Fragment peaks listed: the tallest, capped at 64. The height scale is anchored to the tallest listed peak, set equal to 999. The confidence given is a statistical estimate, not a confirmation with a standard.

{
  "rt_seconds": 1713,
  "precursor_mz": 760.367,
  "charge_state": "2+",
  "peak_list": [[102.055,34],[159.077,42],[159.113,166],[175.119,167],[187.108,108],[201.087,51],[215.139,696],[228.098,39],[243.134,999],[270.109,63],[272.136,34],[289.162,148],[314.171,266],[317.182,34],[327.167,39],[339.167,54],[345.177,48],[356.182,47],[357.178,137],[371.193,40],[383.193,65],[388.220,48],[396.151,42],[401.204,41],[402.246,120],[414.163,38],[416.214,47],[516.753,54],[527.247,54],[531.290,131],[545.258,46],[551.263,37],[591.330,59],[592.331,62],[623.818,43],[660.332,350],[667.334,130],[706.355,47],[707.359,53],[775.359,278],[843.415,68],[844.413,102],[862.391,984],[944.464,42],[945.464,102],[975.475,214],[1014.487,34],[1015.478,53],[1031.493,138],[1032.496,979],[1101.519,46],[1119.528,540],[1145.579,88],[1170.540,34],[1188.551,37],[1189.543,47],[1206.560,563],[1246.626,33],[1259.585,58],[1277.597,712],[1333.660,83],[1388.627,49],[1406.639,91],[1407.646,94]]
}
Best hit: IEASSGLSDEEINR
Confidence in the match: 99%
Runners-up: none found
Backbone bonds with an ion: 13 of 13; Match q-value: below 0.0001; Protein match: Chaperone protein DnaK (dnaK, A0A2G8I9B2); Position in protein: 496-509; Measured neutral mass: 1518.719 Da; Residues the ladder does not order: none
Explained peaks:
y1 175.12
y2 289.16
y3 402.25
y4 531.29
y5 660.33
y6 775.36
y7 862.39
y8 975.48
y9 1032.50
y9(2+) 516.75
y10 1119.53
y11 1206.56
y12 1277.60
y13 1406.64
b2 243.13
b3 314.17
b4 401.20
b6 545.26
y2-NH3 272.14
y9-H2O 1014.49
y9-NH3 1015.48
y10-H2O 1101.52
y10-H2O(2+) 551.26
y11-H2O 1188.55
y11-NH3 1189.54
y12-H2O 1259.59
y13-H2O 1388.63
b4-H2O 383.19
b6-H2O 527.25
a2 215.14
internal AS 159.08
internal EA 201.09
internal EIN-H2O 339.17
internal SSGL 345.18
internal EIN 357.18
E immonium 102.06
y13 M+1 1407.65
Another precursor seems to contribute: SVSTISTHDMATLR, 2+, precursor 759.88. Ions: b2 187.11, y5 591.33, y6 706.36, y7 843.42, y8 944.46, y9 1031.49

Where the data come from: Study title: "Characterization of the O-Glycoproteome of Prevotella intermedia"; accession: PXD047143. organism=Prevotella intermedia ATCC 25611 = DSM 20706. Proteolytic enzyme: trypsin. Data were collected on Orbitrap Fusion Lumos.